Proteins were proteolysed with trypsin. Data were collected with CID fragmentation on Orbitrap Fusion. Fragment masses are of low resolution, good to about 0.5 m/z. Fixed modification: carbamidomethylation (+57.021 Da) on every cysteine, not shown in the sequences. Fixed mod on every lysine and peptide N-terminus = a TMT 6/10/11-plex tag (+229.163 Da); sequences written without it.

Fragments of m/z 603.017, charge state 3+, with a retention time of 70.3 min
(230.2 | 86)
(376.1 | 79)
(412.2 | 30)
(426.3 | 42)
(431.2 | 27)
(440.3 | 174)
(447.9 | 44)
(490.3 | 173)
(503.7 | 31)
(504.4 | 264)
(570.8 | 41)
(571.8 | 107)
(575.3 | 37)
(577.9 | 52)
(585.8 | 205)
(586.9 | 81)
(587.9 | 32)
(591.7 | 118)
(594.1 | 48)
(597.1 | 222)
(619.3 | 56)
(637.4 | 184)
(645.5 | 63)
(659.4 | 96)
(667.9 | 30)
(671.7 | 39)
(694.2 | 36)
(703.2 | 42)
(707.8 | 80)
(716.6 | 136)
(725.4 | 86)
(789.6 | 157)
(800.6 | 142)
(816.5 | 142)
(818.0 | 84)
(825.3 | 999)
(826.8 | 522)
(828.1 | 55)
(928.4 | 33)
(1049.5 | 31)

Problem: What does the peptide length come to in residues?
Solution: 8 residues in total.

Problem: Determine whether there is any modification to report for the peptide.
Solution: No.

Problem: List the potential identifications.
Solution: YKEQYFNK
ID confidence: 0.99

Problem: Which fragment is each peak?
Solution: 440.3 b3^2; 490.3 y2; 504.4 b4^2; 585.8 b5^2; 597.1 prec-18^3; 619.3 y3-18; 637.4 y3; 659.4 b6^2; 716.6 b7^2; 800.6 y4; 928.4 y5

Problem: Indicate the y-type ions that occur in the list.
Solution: y2, y3, y4 and y5.

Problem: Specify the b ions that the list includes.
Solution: b3, b4, b5, b6 and b7.